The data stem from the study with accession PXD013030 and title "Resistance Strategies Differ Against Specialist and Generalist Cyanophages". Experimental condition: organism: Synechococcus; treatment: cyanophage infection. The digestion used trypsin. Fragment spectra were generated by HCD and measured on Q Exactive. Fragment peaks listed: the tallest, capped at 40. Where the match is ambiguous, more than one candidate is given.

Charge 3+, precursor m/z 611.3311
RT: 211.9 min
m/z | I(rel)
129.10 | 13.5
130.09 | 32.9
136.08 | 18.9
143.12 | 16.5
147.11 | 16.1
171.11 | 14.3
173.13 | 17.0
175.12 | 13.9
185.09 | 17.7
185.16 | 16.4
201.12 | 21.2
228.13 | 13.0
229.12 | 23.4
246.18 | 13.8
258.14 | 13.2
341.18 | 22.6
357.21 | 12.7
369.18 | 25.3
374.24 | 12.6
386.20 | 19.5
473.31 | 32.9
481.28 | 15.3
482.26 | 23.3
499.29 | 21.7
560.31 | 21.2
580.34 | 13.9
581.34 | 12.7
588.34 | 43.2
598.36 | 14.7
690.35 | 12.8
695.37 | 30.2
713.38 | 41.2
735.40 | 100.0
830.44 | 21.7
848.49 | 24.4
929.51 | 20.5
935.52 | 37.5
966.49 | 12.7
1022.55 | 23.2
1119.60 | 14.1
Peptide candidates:
1) QTGVLVDPSSLFDVQVK, probability 0.99
PTMs: none
Error: -0.7 ppm
Share of listed intensity explained: 78%
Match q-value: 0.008
Observed mass: 1830.971 Da
Order not fixed by the main ion series: Q1-V4
Interpreted peaks: 735.40 [y6] | 588.34 [y5] | 713.38 [b7] | 935.52 [y8] | 473.31 [y4] | 130.09 [y1-NH3] | 695.37 [b7-H2O] | 369.18 [b4-NH3] | 848.49 [y7] | 482.26 [b5-NH3] | 1022.55 [y9] | 499.29 [b5] | 560.31 [y10++] | 201.12 [int SL] | 386.20 [b4] | 185.09 [int PS] | 173.13 [int SL-CO] | 147.11 [y1] | 481.28 [b5-H2O] | 598.36 [b6] | 1119.60 [y10] | 580.34 [b6-H2O] | 246.18 [y2] | 129.10 [y1-H2O] | 258.14 [int TGV] | 228.13 [int VQ] | 966.49 [b10-H2O] | 357.21 [y3-NH3] | 374.24 [y3]